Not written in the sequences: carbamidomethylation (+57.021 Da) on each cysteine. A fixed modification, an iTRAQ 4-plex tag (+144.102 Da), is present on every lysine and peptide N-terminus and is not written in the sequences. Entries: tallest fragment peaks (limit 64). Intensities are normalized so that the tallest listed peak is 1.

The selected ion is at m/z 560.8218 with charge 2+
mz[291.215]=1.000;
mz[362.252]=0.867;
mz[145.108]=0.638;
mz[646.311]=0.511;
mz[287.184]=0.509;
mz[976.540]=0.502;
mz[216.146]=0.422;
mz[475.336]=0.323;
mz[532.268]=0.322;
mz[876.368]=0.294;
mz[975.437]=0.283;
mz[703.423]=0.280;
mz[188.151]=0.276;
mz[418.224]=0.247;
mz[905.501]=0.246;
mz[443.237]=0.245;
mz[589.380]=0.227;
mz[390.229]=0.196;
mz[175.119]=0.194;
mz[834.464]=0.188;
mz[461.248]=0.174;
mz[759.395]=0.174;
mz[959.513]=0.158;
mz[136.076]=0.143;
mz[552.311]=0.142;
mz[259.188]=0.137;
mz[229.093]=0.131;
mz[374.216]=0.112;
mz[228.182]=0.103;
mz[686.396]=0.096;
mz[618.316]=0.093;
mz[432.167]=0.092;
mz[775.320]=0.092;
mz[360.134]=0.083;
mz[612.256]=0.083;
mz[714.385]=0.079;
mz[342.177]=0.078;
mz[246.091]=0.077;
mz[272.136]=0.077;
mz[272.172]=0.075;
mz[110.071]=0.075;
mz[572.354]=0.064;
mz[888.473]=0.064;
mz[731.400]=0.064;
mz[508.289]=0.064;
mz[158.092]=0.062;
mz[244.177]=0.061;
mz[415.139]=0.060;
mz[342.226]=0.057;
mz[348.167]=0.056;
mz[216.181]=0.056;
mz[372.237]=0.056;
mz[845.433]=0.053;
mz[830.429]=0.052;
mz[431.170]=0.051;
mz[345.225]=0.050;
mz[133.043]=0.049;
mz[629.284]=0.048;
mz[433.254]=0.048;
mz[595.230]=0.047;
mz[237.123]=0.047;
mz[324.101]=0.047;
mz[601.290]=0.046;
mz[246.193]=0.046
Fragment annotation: 145.108: intact tag, 188.151: a1, 216.146: b1, 229.093: internal NN, 246.091: internal MN, 259.188: a2, 287.184: b2, 291.215: y1, 342.177: internal NNL, 345.225: y2-NH3, 360.134: internal MNN, 362.252: y2, 390.229: a3, 418.224: b3, 431.170: internal AMNN, 475.336: y3, 532.268: b4, 552.311: parent-NH3++, 572.354: y4-NH3, 589.380: y4, 618.316: a5, 629.284: b5-NH3, 646.311: b5, 686.396: y5-NH3, 703.423: y5, 731.400: a6, 759.395: b6, 830.429: b7, 834.464: y6, 888.473: y7-NH3, 905.501: y7
Peptide: AAMNNLAK
Confidence: secure
Modified residues: only the fixed ones
Formula: C42[13C]6H85N13[15N]2O13S
Error: -2.1 ppm
Explained intensity: 68%
Bonds covered: 7 of 7
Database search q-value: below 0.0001
Species: Mus musculus
Observed mass: 1119.629 Da
Order not fixed by the main ion series: none

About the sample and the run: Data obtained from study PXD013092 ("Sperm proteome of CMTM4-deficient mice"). The biological material was derived from Mus musculus. Recorded for this sample: material: sperm; itraq mix: Cmtm4 knockout and wild type. Digested with trypsin. Instrument used: Q Exactive.